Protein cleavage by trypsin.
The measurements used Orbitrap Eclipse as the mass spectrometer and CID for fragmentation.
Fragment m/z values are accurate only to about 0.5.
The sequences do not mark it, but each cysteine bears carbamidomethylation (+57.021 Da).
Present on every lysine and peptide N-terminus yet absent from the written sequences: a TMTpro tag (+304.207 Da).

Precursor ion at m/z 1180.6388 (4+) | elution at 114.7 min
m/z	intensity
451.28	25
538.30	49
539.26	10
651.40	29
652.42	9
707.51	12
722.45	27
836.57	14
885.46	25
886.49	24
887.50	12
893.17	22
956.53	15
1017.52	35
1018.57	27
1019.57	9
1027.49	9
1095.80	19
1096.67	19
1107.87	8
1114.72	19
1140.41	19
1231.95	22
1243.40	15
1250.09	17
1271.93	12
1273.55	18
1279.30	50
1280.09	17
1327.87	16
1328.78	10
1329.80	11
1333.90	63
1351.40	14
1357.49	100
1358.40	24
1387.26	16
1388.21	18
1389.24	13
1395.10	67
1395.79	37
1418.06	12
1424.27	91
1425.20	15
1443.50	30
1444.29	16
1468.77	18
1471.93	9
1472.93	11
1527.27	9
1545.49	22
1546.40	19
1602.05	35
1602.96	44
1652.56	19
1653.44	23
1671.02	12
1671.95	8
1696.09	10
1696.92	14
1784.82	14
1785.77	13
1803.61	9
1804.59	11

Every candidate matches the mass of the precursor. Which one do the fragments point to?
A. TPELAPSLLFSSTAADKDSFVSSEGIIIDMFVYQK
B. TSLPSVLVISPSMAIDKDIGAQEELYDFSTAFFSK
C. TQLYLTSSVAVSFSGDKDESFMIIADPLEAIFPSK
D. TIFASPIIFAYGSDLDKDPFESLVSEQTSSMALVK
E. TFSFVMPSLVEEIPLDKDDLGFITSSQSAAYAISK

Candidate E: TFSFVMPSLVEEIPLDKDDLGFITSSQSAAYAISK. Ion matches (b and y): 4 for A, 7 for B, 6 for C, 6 for D and 24 for E.

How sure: 99%
Labelled peaks:
  451.28 y1
  538.30 y2
  539.26 y2 13C
  651.40 y3
  652.42 y3 13C
  707.51 b10^2
  722.45 y4
  836.57 b12^2
  885.46 y5
  956.53 y6
  1017.52 b6
  1018.57 b6 13C
  1027.49 y7
  1114.72 y8
  1271.93 b17^2
  1329.80 y10
  1395.79 b10-H2O
  1443.50 b20^2
  1468.77 y22^2
  1471.93 b21^2
  1545.49 b22^2
  1602.05 b23^2
  1652.56 b24^2
  1696.09 b25^2
  1784.82 b13
  1785.77 b13 13C
  1803.61 y28^2 or b27^2